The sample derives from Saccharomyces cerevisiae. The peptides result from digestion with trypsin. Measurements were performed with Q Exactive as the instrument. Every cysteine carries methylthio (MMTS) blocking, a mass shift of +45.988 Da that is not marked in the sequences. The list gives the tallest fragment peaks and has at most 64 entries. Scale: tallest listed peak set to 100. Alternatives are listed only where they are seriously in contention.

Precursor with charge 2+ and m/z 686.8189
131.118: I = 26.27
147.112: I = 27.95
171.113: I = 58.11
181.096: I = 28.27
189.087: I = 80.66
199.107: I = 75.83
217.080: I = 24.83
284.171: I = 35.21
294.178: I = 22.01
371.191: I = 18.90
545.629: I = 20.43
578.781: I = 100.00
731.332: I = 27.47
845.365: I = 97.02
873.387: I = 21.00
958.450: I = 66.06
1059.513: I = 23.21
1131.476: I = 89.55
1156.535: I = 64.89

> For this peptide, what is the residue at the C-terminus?
Lysine (K).

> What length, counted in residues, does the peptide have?
Its length is 13 residues.

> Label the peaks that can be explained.
147.11 y1 | 171.11 internal-PT-28 | 181.10 internal-PT-18 | 189.09 a2 | 199.11 internal-PT | 217.08 b2 | 284.17 y2 | 578.78 y11(2+) | 731.33 y7 | 845.37 y8 | 958.45 y9 | 1059.51 y10

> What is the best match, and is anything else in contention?
SEPTLNASSSDHK, 99%

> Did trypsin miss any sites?
It has none.

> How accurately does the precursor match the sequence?
The theoretical value, m/z 686.8206, yields a relative error of -2.5 ppm.

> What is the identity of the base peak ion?
The peak at m/z 578.781 is assigned to y11(2+), which represents the last 11 residues (PTLNASSSDHK), charge 2+.